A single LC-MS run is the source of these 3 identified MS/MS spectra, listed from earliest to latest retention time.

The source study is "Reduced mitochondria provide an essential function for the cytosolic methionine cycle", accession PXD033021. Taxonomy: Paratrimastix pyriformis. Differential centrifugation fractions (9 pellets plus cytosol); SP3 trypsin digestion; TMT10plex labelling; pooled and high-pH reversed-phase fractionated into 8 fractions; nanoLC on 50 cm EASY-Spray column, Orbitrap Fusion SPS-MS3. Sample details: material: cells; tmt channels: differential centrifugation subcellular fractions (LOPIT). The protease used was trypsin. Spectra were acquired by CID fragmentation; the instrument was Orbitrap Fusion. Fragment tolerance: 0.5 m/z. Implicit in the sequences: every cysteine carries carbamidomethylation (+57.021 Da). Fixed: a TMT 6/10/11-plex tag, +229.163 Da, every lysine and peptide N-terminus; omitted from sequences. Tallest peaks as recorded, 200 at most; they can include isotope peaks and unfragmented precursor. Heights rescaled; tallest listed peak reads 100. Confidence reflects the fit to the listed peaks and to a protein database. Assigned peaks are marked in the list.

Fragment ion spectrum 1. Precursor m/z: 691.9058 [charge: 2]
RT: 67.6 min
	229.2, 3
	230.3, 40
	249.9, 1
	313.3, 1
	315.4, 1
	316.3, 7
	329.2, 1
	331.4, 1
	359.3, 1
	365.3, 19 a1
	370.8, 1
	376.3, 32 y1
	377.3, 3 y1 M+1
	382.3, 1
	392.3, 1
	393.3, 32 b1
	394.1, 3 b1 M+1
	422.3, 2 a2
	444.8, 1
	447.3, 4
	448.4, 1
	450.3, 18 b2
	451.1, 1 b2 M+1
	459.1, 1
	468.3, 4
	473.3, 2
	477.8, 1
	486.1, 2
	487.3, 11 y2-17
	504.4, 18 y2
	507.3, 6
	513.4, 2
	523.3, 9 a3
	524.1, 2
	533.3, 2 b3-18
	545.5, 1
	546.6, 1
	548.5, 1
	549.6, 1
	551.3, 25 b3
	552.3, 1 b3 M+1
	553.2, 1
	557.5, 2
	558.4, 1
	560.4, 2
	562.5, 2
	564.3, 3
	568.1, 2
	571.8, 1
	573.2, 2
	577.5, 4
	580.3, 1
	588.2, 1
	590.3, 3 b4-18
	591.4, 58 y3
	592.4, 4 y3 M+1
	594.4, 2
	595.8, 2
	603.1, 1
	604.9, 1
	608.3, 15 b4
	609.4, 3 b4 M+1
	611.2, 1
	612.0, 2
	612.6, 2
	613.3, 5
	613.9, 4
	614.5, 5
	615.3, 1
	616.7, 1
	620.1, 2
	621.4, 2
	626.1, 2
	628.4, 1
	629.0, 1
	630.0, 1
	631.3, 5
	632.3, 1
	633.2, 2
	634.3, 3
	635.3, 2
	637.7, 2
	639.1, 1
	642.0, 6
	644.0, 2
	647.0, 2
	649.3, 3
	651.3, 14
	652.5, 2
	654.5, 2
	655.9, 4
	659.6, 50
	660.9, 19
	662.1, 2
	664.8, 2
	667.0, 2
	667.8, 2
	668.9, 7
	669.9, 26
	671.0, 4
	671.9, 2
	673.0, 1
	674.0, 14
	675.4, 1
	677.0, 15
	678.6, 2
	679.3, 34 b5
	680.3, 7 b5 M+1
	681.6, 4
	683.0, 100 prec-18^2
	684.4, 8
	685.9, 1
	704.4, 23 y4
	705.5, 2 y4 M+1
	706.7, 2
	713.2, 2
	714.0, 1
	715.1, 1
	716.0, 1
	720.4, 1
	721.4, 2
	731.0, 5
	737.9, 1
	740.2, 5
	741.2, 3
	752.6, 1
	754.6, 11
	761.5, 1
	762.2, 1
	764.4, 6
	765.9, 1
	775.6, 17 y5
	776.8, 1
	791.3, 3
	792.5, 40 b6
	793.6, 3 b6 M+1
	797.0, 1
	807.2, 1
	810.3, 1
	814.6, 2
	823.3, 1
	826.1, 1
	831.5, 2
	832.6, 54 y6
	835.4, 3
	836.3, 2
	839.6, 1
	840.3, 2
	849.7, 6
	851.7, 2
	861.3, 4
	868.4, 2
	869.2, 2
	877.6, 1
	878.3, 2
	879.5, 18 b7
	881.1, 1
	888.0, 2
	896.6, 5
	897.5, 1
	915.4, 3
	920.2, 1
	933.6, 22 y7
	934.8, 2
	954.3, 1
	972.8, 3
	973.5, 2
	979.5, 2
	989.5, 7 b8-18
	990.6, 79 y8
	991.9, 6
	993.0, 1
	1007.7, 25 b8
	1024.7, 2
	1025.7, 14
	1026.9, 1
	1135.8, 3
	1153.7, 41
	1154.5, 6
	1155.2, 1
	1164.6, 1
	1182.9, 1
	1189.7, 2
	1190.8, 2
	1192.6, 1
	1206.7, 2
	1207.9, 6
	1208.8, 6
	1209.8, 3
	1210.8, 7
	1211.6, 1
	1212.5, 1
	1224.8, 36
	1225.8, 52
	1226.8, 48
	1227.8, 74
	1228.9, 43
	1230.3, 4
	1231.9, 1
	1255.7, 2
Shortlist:
* YGTGALSQK	99%
Modifications: only the fixed ones
Calculated mass: 1381.7971 Da

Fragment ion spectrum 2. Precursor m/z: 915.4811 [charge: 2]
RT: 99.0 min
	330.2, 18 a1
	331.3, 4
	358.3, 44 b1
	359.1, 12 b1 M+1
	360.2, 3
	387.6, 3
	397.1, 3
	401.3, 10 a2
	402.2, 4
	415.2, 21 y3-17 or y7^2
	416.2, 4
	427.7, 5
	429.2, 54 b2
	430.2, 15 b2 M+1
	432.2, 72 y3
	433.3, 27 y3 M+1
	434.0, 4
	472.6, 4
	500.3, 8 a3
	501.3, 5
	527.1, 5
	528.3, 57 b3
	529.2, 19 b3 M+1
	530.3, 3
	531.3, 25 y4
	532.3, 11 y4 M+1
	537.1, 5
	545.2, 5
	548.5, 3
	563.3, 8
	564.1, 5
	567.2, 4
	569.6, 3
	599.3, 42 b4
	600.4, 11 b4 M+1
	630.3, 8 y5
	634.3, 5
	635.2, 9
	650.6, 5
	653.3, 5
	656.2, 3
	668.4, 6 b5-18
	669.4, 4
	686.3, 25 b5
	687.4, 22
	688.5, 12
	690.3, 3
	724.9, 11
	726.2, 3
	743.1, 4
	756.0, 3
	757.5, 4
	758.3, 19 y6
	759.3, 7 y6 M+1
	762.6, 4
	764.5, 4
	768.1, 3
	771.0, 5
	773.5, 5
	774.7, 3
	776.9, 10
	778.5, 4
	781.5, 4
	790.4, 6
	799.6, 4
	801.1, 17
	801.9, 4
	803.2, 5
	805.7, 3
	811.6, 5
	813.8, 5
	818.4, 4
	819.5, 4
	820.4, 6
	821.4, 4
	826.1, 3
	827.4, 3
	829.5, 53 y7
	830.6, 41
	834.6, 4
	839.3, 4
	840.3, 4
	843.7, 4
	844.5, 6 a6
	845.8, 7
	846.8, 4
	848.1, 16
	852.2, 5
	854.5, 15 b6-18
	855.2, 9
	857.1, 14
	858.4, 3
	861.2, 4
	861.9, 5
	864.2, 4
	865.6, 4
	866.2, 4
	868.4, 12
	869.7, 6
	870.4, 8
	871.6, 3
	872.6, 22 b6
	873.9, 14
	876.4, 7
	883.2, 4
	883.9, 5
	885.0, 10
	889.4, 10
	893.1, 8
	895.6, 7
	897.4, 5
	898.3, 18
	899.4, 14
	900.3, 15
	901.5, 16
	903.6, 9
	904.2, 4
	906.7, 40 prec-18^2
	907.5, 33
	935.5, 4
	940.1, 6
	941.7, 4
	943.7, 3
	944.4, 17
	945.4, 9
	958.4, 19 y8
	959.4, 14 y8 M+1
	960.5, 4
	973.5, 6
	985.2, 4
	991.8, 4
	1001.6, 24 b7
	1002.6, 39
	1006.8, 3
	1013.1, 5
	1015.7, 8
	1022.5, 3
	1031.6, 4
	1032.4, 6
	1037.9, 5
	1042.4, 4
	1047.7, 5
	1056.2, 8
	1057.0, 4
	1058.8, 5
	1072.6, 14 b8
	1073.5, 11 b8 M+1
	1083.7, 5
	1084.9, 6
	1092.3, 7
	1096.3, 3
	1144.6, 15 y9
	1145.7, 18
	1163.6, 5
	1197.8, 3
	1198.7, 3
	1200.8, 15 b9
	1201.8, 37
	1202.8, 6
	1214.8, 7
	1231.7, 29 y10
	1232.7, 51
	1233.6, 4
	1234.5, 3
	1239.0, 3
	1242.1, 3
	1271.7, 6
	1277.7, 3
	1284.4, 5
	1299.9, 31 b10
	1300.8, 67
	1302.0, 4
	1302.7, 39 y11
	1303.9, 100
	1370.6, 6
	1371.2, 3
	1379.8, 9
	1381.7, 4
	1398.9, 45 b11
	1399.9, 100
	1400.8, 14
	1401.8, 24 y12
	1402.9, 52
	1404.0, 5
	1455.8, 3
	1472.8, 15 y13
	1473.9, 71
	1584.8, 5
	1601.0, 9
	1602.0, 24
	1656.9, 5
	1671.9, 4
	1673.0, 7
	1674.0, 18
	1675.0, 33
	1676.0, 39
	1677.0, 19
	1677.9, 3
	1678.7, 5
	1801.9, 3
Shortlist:
* QAVASWEAQVVPCR	99%
Modifications: only the fixed ones
Calculated mass: 1828.9457 Da

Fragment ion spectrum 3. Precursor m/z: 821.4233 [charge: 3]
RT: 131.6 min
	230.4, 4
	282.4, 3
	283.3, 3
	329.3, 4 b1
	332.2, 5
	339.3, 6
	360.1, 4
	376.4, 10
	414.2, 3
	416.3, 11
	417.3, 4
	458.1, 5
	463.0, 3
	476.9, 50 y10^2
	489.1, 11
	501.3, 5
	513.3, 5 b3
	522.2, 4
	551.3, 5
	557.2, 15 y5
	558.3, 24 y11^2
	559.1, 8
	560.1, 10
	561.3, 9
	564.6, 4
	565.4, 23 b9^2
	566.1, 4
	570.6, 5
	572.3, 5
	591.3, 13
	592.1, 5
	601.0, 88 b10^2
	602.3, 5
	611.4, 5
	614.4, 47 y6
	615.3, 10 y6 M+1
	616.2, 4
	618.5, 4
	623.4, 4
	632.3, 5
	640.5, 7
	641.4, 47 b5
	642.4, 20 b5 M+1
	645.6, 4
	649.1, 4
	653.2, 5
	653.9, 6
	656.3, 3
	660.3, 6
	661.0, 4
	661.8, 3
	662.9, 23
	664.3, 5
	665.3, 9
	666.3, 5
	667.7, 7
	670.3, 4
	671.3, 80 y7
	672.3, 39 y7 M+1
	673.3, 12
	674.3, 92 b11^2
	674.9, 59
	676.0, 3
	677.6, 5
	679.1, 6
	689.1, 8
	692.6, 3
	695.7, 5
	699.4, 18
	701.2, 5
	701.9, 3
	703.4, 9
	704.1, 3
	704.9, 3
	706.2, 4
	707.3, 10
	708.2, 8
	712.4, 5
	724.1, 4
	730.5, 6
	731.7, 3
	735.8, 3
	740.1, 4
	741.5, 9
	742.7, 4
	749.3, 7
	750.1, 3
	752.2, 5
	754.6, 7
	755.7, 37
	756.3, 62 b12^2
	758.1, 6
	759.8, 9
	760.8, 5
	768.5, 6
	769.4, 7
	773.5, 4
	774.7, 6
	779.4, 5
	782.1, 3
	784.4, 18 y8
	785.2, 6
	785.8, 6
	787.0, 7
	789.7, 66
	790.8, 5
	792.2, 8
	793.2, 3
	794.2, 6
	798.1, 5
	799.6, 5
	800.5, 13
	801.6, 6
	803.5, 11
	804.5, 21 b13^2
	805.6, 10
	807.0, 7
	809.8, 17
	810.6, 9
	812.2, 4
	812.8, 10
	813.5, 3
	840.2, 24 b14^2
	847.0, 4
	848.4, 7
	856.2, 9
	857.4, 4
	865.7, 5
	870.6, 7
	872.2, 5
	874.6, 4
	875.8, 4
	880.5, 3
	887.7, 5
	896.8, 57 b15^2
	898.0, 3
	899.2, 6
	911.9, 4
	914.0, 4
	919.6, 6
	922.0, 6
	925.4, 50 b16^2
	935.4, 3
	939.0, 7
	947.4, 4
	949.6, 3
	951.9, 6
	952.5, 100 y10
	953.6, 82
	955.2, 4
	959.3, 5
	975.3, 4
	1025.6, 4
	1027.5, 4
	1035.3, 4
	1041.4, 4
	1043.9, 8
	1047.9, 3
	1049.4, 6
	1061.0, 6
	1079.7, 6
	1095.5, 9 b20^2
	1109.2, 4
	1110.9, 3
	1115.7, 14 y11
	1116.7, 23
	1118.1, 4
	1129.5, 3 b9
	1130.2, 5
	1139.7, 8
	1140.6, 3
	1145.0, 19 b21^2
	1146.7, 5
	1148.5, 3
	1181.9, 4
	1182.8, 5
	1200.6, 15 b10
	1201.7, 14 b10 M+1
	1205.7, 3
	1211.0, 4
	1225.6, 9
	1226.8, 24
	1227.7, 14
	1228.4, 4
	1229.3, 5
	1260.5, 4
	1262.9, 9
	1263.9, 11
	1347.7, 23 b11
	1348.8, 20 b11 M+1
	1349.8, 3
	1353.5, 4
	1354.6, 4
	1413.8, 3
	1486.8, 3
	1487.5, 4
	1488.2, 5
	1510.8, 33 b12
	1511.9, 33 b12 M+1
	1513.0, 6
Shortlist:
* VLAGAPDM(+15.99)EAFYPALGGPDAVR	99%
Modifications: oxidation on M8
Calculated mass: 2461.2514 Da